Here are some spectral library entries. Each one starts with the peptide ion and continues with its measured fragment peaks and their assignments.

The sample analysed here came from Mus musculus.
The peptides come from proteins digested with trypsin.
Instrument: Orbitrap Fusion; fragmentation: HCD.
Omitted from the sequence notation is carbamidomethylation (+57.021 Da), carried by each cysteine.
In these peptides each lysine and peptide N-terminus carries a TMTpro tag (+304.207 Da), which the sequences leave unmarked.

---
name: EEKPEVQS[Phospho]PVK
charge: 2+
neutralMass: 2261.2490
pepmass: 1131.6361
productMz: [120.29, 120.35, 191.88, 191.89, 230.17, 233.18, 305.21, 388.29, 434.26, 451.32, 487.17, 491.26, 563.30, 647.44, 716.46, 759.42, 767.56, 844.52, 943.59, 967.61, 995.60, 1034.04, 1073.64, 1074.14, 1082.64, 1083.15, 1091.65, 1169.69, 1221.70, 1268.67, 1320.77, 1325.25, 1448.82, 1499.84, 1517.85, 1713.96, 1935.13, 2003.14, 2004.15, 2009.17]
intensity: [3, 5, 3, 3, 11, 5, 9, 6, 5, 27, 3, 4, 4, 37, 6, 3, 7, 4, 3, 6, 28, 5, 6, 9, 68, 100, 12, 10, 6, 3, 7, 4, 4, 4, 14, 3, 3, 3, 9, 14]
ann: [null, null, null, null, null, null, "whole tag", null, "b1", "y1", null, null, "b2", "y3", "y4-H3PO4", "b8-H3PO4++", null, "y5-H3PO4", "y6-H3PO4", "a3", "b3", null, null, null, "p-H3PO4++", "p-H3PO4++ iso1", null, "y8-H3PO4", "b5", null, "b6", null, "b7", null, "b8-H3PO4", "b10-H3PO4", null, null, null, null]
Match confidence: near certain

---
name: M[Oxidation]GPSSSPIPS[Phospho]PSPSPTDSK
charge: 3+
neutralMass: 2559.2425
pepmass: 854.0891
productMz: [110.07, 167.08, 185.09, 195.08, 230.17, 265.06, 282.11, 305.21, 426.24, 431.13, 451.32, 452.25, 458.23, 469.76, 491.25, 509.28, 518.29, 538.35, 610.33, 612.30, 649.83, 653.38, 693.36, 742.35, 754.42, 761.21, 767.58, 803.42, 820.78, 849.41, 851.48, 867.42, 938.51, 985.57, 1013.56, 1035.57, 1049.56, 1077.56, 1122.60, 1316.67]
intensity: [21, 36, 18, 14, 25, 12, 19, 27, 89, 32, 37, 18, 14, 16, 15, 21, 98, 46, 27, 15, 13, 32, 46, 36, 27, 18, 26, 19, 33, 22, 100, 49, 23, 27, 44, 59, 31, 95, 14, 13]
ann: [null, "internal-PS-H2O", "internal-PS", null, null, "internal-PS[Phospho]", null, "whole tag", "y5++", null, "y1", "b1", null, "y6++", null, null, "y7++", "y2", "y9++", null, null, "y3", "b4", "y11++", "y4", null, null, "b6-CH4SO", null, "b6-H2O", "y5", "b6", "y6", null, "b8-CH4SO", "y7", "a8", "b8", "y8", null]
Match confidence: near certain

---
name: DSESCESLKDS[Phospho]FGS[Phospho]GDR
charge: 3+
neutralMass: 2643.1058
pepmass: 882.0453
productMz: [175.12, 230.17, 305.22, 347.17, 416.19, 420.24, 473.21, 487.12, 491.29, 620.28, 636.32, 689.30, 707.31, 723.35, 767.65, 787.28, 804.33, 807.06, 810.72, 816.39, 816.73, 822.73, 822.93, 843.38, 849.38, 880.44, 906.93, 914.95, 1012.42, 1014.96, 1051.50, 1135.51, 1137.52, 1144.01, 1144.51, 1153.02, 1153.52, 1156.03, 1159.51, 1193.51]
intensity: [21, 7, 3, 9, 3, 10, 6, 3, 3, 8, 4, 9, 5, 3, 4, 5, 4, 3, 13, 11, 100, 23, 6, 3, 21, 11, 4, 5, 5, 5, 3, 5, 7, 12, 21, 3, 6, 5, 3, 3]
ann: ["y1", null, "whole tag", "y3", "y4-H3PO4", "b1", "y5-H3PO4", "internal-DS[Phospho]FG", null, "y6-H3PO4", "b3", null, null, "b4", null, "y7-H3PO4", null, null, null, null, null, null, "b9++", null, "p-H3PO4+++", "b10++", null, "b11-H3PO4++", "b6", null, null, null, null, null, null, null, null, null, null, null]
Match confidence: near certain